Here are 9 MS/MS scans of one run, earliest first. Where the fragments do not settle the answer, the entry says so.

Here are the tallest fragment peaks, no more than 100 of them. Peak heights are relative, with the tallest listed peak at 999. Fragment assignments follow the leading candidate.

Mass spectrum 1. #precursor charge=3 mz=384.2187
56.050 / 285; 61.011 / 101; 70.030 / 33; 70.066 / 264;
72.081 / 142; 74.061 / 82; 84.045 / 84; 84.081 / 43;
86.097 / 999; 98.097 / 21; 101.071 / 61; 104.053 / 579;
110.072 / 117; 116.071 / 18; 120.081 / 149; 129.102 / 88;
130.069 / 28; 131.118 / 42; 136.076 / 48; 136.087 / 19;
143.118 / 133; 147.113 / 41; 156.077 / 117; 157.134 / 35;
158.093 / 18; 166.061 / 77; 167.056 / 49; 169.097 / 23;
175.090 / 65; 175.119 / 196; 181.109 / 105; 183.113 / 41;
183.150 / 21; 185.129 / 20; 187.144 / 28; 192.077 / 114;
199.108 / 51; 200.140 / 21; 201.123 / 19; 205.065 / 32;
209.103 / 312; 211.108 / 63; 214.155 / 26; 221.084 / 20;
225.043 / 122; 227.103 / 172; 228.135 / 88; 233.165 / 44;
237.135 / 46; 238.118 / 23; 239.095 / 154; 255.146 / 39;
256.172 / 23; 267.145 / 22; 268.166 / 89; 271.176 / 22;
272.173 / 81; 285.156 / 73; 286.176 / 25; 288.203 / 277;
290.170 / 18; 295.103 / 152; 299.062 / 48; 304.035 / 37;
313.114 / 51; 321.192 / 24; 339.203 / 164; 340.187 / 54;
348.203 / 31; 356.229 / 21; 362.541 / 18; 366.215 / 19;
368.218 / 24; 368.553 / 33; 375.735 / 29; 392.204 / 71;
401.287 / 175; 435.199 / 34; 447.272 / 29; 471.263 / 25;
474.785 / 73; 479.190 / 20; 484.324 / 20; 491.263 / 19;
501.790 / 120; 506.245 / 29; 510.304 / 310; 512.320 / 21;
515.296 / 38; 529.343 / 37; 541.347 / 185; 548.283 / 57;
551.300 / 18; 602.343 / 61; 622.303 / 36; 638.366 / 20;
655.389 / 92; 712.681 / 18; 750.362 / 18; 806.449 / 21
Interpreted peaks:
y1 175.12
y2 288.20
y3 401.29
y4 529.34
y6 806.45
y7(2+) 474.79
y8(2+) 510.30
b5 622.30
b6 750.36
y1-NH3 158.09
y2-NH3 271.18
y4-NH3 512.32
y8-NH3(2+) 501.79
a2 175.09
int. AK[Methyl]YN 491.26
int. K[Methyl]YNQ 548.28
Q-NH3 immonium 84.05
L/I immonium 86.10
Q immonium 101.07
M immonium 104.05
Y immonium 136.08
Putative peptide: MAK[Methyl]YNQLLR
Chance of being right: 90%

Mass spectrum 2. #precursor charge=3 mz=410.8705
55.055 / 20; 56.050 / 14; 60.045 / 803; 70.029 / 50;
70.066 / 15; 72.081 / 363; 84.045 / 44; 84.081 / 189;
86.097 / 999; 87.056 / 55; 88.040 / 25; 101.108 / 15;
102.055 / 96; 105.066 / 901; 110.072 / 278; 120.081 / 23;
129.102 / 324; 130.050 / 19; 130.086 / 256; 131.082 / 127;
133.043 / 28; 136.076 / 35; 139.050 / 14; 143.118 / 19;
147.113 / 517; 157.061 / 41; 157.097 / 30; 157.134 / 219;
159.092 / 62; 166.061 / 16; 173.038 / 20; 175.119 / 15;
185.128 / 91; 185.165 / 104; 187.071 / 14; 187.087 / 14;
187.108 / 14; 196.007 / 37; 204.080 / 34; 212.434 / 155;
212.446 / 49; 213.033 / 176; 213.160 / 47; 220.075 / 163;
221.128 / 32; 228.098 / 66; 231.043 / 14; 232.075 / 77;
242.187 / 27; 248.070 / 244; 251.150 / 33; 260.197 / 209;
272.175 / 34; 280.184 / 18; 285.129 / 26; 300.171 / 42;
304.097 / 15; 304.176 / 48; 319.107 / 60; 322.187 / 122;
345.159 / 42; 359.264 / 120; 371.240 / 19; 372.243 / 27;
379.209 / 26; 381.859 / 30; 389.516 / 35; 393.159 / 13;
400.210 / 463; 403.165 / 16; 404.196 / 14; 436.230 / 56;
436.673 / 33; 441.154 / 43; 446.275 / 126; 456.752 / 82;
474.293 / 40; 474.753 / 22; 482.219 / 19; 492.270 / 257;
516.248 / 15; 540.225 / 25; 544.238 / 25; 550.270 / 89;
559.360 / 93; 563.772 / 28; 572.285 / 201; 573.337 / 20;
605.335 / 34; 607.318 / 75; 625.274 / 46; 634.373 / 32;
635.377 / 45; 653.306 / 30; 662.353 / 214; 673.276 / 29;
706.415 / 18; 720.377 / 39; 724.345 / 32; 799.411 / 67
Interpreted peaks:
y1 147.11
y2 260.20
y3 359.26
y4 474.29
y5 605.34
y6 662.35
y7 799.41
y7(2+) 400.21
y8(2+) 456.75
y9(2+) 492.27
y10(2+) 572.29
y10(3+) 381.86
b2 248.07
b3 319.11
b5(2+) 285.13
b8(2+) 436.67
y1-H2O 129.10
y1-NH3 130.09
y2-H2O 242.19
y10-NH3(2+) 563.77
a1 60.05
a2 220.08
int. AI-CO 157.13
int. AI 185.13
int. VL-CO 185.17
int. C[Carbamidomethyl]A-CO 204.08
int. VL 213.16
int. C[Carbamidomethyl]A 232.08
int. IH 251.15
int. GMD 304.10
int. AIH 322.19
int. C[Carbamidomethyl]AI 345.16
int. AIHG 379.21
int. GMDV 403.17
int. HGMD 441.15
int. C[Carbamidomethyl]AIH 482.22
V immonium 72.08
K-NH3 immonium 84.08
L/I immonium 86.10
D immonium 88.04
K immonium 101.11
H immonium 110.07
C(cam) immonium 133.04
Putative peptide: SC[Carbamidomethyl]AIHGMDVLK
Chance of being right: 99%

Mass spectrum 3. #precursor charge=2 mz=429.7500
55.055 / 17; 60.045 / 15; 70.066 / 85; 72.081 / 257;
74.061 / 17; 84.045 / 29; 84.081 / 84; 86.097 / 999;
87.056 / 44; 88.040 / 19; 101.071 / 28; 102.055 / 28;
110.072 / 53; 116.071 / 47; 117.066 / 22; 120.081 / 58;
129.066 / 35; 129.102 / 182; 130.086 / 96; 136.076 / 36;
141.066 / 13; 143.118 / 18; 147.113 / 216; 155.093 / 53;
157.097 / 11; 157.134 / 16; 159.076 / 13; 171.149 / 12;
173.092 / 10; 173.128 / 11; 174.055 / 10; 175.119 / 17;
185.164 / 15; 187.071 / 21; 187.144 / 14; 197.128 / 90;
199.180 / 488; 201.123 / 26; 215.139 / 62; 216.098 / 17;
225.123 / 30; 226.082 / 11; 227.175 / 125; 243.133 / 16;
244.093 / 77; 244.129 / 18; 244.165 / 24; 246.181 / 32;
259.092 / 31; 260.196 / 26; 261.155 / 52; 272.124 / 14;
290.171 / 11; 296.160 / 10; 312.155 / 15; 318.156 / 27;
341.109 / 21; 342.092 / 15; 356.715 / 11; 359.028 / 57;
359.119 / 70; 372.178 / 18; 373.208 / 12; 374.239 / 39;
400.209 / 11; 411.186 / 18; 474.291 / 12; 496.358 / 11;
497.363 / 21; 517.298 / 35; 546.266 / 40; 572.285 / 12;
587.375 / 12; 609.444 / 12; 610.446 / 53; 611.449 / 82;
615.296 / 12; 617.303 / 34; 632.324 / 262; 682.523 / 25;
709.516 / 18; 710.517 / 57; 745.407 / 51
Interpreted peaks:
y1 147.11
y2 261.16
y3 374.24
y4 517.30
y5 632.32
y6 745.41
y6(2+) 373.21
b2 227.18
y1-H2O 129.10
y1-NH3 130.09
y2-NH3 244.13
y5-NH3 615.30
a2 199.18
int. DE[Methyl] 259.09
int. LDE[Methyl] 372.18
K-NH3 immonium 84.08
L/I immonium 86.10
N immonium 87.06
D immonium 88.04
Putative peptide: LLDE[Methyl]LNK
Chance of being right: 90%

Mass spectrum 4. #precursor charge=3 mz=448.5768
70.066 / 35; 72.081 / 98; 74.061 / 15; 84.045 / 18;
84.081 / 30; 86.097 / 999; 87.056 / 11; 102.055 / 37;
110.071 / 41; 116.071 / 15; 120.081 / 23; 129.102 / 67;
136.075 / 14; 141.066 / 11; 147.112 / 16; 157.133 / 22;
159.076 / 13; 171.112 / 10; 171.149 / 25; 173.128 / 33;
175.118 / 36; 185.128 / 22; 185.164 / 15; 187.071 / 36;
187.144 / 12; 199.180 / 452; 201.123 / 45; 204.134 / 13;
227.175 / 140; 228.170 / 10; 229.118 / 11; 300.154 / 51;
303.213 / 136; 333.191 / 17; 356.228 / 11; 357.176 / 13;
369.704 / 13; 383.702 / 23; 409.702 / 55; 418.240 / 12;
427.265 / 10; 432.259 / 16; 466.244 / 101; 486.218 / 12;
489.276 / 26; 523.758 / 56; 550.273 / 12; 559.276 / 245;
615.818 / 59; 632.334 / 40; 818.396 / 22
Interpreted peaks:
y1 175.12
y2 303.21
y3 418.24
y4 489.28
y5 632.33
y7 818.40
y7(2+) 409.70
y8(2+) 466.24
y9(2+) 523.76
y10(2+) 559.28
y11(2+) 615.82
b2 227.18
y10-H2O(2+) 550.27
a2 199.18
int. LA-CO 157.13
int. AD-CO 159.08
int. LG 171.11
int. LA 185.13
int. AD 187.07
int. DL-CO 201.12
int. DL 229.12
int. LAD 300.15
int. ADLG 357.18
E-H2O immonium 84.05
K-NH3 immonium 84.08
L/I immonium 86.10
E immonium 102.06
Putative peptide: LLADLGEE[Methyl]ADKR
Chance of being right: 85%
Close rivals: something unlisted [15%]

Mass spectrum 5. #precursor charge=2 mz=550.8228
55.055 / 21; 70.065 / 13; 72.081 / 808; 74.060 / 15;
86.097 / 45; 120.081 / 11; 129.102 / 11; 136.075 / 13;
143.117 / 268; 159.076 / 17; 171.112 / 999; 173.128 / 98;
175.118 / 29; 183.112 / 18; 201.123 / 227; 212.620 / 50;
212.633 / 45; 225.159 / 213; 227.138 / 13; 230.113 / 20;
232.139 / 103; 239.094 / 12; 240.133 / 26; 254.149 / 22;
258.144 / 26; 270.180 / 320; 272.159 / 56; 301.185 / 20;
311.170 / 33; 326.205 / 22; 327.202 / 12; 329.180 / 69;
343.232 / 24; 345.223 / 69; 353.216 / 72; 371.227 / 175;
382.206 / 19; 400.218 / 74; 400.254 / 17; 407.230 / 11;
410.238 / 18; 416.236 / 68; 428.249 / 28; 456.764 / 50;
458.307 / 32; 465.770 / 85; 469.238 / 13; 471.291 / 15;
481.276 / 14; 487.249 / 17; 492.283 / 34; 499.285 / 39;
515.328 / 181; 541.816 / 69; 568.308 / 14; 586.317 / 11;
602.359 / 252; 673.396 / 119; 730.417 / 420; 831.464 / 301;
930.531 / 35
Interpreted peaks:
y1 175.12
y2 232.14
y3 345.22
y4 458.31
y5 515.33
y6 602.36
y7 673.40
y8 730.42
y9 831.46
y9(2+) 416.24
y10 930.53
y10(2+) 465.77
b2 171.11
b3 270.18
b4 371.23
b5 428.25
b6 499.29
b7 586.32
y9-H2O(2+) 407.23
y10-H2O(2+) 456.76
y11-H2O(2+) 492.28
b4-H2O 353.22
b5-H2O 410.24
b6-H2O 481.28
b7-H2O 568.31
a2 143.12
a4 343.23
a5 400.25
a6 471.29
precursor-H2O(2+) 541.82
int. TG 159.08
int. VT-CO 173.13
int. VT-H2O 183.11
int. VT 201.12
int. TGA 230.11
int. VTG-H2O 240.13
int. AVT-H2O 254.15
int. VTG 258.14
int. AVT 272.16
int. AVTG 329.18
V immonium 72.08
T immonium 74.06
L/I immonium 86.10
Putative peptide: VAVTGASGLLGR
Chance of being right: 99%

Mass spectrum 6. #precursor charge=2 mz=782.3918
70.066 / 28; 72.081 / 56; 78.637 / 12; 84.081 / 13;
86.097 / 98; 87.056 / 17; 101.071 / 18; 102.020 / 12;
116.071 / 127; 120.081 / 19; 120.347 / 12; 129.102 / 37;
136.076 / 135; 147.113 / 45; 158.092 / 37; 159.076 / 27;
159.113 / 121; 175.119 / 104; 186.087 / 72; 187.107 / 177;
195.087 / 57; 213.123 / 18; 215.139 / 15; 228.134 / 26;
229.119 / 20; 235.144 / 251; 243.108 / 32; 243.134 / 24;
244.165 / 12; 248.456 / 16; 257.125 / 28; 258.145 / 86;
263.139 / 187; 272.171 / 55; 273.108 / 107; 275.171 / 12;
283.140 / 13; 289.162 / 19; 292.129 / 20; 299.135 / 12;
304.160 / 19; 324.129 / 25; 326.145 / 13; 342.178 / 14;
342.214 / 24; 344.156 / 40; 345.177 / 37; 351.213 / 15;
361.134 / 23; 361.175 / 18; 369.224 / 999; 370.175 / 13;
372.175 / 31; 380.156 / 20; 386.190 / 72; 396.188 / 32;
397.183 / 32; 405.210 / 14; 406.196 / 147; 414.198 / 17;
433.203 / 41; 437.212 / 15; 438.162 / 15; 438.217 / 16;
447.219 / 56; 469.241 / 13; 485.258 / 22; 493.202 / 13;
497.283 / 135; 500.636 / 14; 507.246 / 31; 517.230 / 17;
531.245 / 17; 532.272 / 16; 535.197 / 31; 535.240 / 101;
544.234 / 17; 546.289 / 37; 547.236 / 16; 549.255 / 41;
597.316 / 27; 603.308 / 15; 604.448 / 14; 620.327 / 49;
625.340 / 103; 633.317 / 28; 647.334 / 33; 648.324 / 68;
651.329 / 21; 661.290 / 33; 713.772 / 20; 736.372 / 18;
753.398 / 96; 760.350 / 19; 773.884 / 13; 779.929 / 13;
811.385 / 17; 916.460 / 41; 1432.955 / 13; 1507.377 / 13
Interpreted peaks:
y1 175.12
y2 272.17
y3 369.22
y4 497.28
y5 625.34
y6 753.40
y7 916.46
y10(2+) 651.33
b2 263.14
b3 406.20
b4 535.24
b5 648.32
b6 811.39
y1-NH3 158.09
y3-H2O 351.21
y6-NH3 736.37
b4-H2O 517.23
a2 235.14
a4 507.25
a5 620.33
precursor-NH3(2+) 773.88
int. VE[Methyl]-CO 215.14
int. VE[Methyl] 243.13
int. QQ 257.13
int. E[Methyl]E 273.11
int. YQ 292.13
int. VE[Methyl]E 372.18
int. E[Methyl]EL 386.19
int. LYQ 405.21
int. VE[Methyl]EL 485.26
int. E[Methyl]ELY 549.26
P immonium 70.07
V immonium 72.08
L/I immonium 86.10
Q immonium 101.07
Y immonium 136.08
Putative peptide: YVE[Methyl]ELYQQQPPR
Chance of being right: 90%

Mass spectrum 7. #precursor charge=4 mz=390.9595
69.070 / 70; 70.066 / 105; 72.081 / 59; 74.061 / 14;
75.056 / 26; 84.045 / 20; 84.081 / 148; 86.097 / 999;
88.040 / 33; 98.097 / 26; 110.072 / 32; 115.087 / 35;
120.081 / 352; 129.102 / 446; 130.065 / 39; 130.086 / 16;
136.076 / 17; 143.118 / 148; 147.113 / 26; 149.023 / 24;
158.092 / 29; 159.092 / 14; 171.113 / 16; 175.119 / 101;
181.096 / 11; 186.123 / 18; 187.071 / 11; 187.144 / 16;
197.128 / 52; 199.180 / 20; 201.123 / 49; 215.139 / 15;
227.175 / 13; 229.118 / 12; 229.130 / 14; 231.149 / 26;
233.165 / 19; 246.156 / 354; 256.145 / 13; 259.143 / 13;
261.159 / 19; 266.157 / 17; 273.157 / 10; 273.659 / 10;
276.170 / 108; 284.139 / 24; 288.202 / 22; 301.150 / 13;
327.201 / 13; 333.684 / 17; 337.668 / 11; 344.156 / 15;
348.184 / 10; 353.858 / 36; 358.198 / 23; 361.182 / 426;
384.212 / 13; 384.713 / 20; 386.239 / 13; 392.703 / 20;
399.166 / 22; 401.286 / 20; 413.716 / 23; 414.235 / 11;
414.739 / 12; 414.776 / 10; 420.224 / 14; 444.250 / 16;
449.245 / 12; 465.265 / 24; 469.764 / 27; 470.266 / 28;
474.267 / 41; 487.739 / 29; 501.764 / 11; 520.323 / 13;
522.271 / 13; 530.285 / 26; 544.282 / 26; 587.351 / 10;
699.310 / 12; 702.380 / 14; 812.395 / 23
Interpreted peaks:
y1 175.12
y2 246.16
y3 361.18
y3(2+) 181.10
y4 474.27
y5 587.35
y6 702.38
y8(2+) 444.25
y9(2+) 501.76
b2 276.17
b5(2+) 337.67
b8(2+) 487.74
b9(2+) 544.28
y1-NH3 158.09
y2-NH3 229.13
y3-NH3 344.16
b2-NH3 259.14
int. GK 186.12
int. DA 187.07
int. II-CO 199.18
int. DI-CO 201.12
int. II 227.18
int. DI 229.12
int. PW-CO 256.15
int. PW 284.14
int. DGK 301.15
int. PWD 399.17
int. GKDI 414.24
int. PWDGKD 699.31
P immonium 70.07
K-NH3 immonium 84.08
L/I immonium 86.10
D immonium 88.04
F immonium 120.08
W immonium 159.09
Putative peptide: FKPWDGKDIIDAR
Chance of being right: 99%

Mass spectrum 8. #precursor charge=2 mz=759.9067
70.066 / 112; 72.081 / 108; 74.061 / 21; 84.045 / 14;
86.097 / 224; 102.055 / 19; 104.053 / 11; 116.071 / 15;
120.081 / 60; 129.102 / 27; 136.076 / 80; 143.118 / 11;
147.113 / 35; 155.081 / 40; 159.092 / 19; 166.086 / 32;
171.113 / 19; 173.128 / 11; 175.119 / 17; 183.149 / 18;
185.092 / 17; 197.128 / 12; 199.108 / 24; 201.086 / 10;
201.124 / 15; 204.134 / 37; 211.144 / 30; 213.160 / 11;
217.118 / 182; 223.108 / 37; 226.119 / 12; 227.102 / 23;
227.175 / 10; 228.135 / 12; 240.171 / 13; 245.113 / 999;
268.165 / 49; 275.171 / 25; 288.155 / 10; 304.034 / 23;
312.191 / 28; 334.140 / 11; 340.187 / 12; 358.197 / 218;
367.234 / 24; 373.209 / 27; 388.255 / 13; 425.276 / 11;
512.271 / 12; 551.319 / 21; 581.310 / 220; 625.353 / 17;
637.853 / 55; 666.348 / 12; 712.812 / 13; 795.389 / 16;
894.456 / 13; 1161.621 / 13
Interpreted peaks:
y1 147.11
y2 204.13
y3 275.17
y4 388.26
y5 551.32
y6 666.35
y7 795.39
y8 894.46
y11 1161.62
y11(2+) 581.31
y12(2+) 637.85
b2 245.11
b3 358.20
b5 512.27
b6 625.35
y1-H2O 129.10
b2-H2O 227.10
b3-H2O 340.19
a1 74.06
a2 217.12
int. GI-CO 143.12
int. PG 155.08
int. GI 171.11
int. LP-CO 183.15
int. LP 211.14
int. IV 213.16
int. LPG 268.17
int. PGIV 367.23
P immonium 70.07
V immonium 72.08
E-H2O immonium 84.05
L/I immonium 86.10
E immonium 102.06
Y immonium 136.08
Putative peptide: TE[Methyl]LPGIVEDYLAGK
Chance of being right: 90%

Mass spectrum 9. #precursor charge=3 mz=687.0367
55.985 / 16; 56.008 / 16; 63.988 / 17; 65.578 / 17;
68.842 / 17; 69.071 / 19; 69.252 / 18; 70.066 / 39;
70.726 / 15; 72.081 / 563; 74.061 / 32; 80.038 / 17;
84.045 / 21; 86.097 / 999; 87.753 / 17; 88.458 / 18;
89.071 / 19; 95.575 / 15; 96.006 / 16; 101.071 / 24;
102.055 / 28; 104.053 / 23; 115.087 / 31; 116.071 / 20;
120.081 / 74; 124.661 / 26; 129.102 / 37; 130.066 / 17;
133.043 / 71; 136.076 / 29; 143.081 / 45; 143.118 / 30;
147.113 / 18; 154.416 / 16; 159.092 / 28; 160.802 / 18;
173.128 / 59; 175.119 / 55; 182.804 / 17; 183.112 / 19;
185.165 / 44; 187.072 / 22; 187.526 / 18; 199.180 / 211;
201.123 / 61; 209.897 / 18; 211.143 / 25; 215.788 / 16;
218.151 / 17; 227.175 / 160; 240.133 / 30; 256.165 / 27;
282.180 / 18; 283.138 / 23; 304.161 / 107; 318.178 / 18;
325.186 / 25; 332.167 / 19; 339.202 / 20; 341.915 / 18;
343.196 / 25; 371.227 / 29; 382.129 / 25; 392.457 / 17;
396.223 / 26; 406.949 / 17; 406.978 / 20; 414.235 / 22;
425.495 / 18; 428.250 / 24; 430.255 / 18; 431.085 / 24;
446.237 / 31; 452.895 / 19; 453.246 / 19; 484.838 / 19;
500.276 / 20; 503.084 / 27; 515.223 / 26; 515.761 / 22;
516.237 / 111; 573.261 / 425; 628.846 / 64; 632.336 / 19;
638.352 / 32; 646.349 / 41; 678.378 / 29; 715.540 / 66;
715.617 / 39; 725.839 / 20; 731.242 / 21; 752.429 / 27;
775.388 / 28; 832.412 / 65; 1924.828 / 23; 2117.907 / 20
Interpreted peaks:
y1 175.12
y2 318.18
y3 446.24
y5 646.35
y6 775.39
y7 832.41
b2 143.08
b3 256.17
b4 343.20
b5 414.24
b4-H2O 325.19
b5-H2O 396.22
b6-H2O 453.25
b9-H2O 752.43
a2 115.09
int. LS-CO 173.13
int. LS-H2O 183.11
int. GE 187.07
int. LS 201.12
int. SVIA 371.23
V immonium 72.08
E-H2O immonium 84.05
L/I immonium 86.10
Q immonium 101.07
E immonium 102.06
C(cam) immonium 133.04
Putative peptide: AALSAGLSVIAC[Carbamidomethyl]IGESLQE[Methyl]R
Chance of being right: 65%
Close rivals: something unlisted [35%]

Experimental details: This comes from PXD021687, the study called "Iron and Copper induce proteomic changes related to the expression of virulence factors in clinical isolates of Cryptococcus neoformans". The specimen is from Cryptococcus neoformans VNI. The study asks how combined iron and copper exposure changes the cytoplasmic proteome of two clinical isolates of Cryptococcus neoformans var. grubii VNI with high and low pathogenicity. Each isolate was grown in minimal medium with or without 50 µM iron plus 500 µM copper, in four biological replicates, and the conditions were compared by label-free quantitative proteomics. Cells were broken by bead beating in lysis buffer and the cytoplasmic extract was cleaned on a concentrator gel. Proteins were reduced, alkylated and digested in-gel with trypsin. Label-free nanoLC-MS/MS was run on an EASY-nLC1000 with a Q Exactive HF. Recorded for this sample: strain: clinical isolate 2807 (VNI); material: cytoplasmic protein extract of yeast cells; medium: minimal medium. The digest was prepared with trypsin. Spectra were acquired on Q Exactive HF.